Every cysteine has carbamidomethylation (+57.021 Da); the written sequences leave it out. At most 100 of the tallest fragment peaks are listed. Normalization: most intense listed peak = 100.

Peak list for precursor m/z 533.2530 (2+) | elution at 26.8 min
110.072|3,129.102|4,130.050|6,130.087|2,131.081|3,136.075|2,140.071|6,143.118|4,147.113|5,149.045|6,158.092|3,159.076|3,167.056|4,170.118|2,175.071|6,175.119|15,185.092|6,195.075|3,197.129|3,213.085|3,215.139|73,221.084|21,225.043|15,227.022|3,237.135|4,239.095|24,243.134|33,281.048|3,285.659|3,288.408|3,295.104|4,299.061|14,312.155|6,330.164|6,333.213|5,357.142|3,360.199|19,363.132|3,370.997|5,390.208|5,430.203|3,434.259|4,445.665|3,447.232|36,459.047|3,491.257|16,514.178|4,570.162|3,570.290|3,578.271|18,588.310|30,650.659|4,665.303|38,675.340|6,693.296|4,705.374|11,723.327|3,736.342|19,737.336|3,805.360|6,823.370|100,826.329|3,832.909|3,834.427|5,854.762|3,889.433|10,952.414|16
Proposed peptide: IESASMSGAGR
Estimated probability: 0.99
Elemental formula: C41H72N14O17S
Precursor mass error: -0.6 ppm
Bond coverage: 8 of 10
From protein: Low-density lipoprotein receptor-related protein 1B (LRP1B, Q9NZR2)
Neutral mass: 1064.491 Da
What each peak is:
  823.370 y9
  215.139 a2
  665.303 y7
  447.232 y5
  243.134 b2
  360.199 y4
  736.342 y8
  578.271 y6
  952.414 y10
  175.119 y1
  805.360 y9-H2O
  330.164 b3
  312.155 b3-H2O
  430.203 y5-NH3
  131.081 internal SA-CO
  363.132 internal SMSG
  159.076 internal SA
  158.092 y1-NH3

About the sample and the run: Species sampled: Homo sapiens. Digestion protease: trypsin. Fragmentation used: HCD.